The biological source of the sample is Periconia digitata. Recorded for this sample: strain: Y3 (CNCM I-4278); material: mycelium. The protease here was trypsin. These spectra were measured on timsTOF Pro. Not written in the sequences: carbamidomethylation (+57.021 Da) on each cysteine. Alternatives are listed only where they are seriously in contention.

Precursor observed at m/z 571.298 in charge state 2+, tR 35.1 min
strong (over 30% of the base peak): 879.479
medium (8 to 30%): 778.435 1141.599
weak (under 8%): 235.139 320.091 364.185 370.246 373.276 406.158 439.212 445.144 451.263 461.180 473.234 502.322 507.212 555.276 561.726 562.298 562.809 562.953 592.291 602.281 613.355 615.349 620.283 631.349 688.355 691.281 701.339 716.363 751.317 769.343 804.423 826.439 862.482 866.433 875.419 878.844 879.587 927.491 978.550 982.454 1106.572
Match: YVTFEELLK
Estimated probability: 90%
Modifications: none
Molecular formula: C55H84N10O16
Share of listed intensity explained: 66%
Bond coverage: 5 of 8
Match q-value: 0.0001
From protein: Hydroxyphenylpyruvate reductase (PDIGIT_LOCUS14311, A0A9W4XUH6)
Location: 202-210
Organism: Periconia digitata
Precursor neutral mass: 1140.581 Da
Interpreted peaks: 364.185 b3, 373.276 y3, 406.158 internal-FEE, 502.322 y4, 562.298 precursor-H2O^2, 613.355 y5-H2O, 751.317 b6-H2O, 769.343 b6, 778.435 y6, 879.479 y7, 978.550 y8